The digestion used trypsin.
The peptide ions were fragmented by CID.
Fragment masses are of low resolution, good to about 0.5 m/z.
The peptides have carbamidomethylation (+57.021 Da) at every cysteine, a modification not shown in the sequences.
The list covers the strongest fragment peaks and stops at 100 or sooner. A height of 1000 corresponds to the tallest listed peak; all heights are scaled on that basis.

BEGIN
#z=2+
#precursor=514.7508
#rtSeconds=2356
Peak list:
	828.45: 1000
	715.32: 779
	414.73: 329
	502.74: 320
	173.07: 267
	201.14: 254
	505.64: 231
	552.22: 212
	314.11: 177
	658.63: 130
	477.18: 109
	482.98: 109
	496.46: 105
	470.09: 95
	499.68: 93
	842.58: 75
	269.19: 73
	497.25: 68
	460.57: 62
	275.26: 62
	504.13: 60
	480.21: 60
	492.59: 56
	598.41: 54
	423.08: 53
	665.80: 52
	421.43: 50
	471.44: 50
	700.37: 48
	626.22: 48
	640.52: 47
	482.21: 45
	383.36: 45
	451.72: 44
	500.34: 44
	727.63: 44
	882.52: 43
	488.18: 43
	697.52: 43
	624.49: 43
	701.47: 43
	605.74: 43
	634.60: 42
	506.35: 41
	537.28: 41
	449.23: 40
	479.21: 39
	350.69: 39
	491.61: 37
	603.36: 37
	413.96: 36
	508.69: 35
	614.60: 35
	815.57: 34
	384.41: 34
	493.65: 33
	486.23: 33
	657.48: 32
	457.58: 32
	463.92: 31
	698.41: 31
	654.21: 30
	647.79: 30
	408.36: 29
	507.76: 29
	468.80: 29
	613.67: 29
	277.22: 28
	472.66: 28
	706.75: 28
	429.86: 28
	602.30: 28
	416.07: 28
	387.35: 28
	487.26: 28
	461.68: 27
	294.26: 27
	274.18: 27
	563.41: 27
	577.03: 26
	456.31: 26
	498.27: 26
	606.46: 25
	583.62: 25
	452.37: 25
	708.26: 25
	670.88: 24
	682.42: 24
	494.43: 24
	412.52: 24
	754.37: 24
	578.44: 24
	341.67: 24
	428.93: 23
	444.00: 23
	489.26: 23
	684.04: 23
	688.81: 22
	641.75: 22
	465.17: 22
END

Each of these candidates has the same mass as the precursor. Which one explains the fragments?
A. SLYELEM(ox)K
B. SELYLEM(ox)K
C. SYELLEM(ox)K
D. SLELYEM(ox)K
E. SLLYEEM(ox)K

Chosen: E (SLLYEEM(ox)K).

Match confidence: 0.99
Peak identities: 828.45 (y6) | 715.32 (y5) | 414.73 (y6^2+) | 173.07 (a2) | 201.14 (b2) | 505.64 (p-H2O^2+) | 552.22 (y4) | 314.11 (b3) | 477.18 (b4) | 882.52 (b7) | 294.26 (y2)